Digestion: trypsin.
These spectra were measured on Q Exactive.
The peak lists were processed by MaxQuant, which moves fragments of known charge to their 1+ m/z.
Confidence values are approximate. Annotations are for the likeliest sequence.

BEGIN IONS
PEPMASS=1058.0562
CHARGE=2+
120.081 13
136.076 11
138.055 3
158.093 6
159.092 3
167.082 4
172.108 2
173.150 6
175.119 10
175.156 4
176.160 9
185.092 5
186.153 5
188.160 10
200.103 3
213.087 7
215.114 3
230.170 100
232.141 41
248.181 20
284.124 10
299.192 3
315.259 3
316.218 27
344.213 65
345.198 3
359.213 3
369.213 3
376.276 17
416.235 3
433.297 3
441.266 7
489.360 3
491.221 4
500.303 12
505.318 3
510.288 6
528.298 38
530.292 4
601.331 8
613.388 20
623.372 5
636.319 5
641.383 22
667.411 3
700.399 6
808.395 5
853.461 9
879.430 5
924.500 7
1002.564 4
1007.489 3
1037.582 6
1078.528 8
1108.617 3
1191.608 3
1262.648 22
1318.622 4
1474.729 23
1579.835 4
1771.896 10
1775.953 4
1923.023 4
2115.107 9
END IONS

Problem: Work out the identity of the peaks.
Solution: {"y1 +R": 175.119, "y2 +G": 232.141, "y5 +SGD": 491.221, "y8 +GFI": 808.395, "y9 +A": 879.430, "y10 +Q": 1007.489, "y11 +A": 1078.528, "y12 +L": 1191.608, "y13 +A": 1262.648, "y15 +PD": 1474.729, "y18 +PSL": 1771.896, "b1 +(tmt)-N": 344.213, "b2 +P": 441.266, "b3 +S": 528.298, "b4 +L": 641.383, "b6 +PD": 853.461, "b7 +A": 924.500, "b8 +L": 1037.582, "b9 +A": 1108.617, "y1-NH3": 158.093, "y2-NH3": 215.114, "b3-H2O": 510.288, "b4-H2O": 623.372, "a1": 316.218, "a3": 500.303, "a4": 613.388, "precursor": 2115.107, "int(PS-H2O)": 167.082, "int(AQ-CO)": 172.108, "int(PS)": 185.092, "int(AQ)": 200.103, "int(PD)": 213.087, "int(PDA)": 284.124, "F immonium": 120.081, "intact tag": 230.170}

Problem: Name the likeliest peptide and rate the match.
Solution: (tmt)-NPSLPDALAQAGFISGDGR
Match confidence: 0.99
Competing matches: none in contention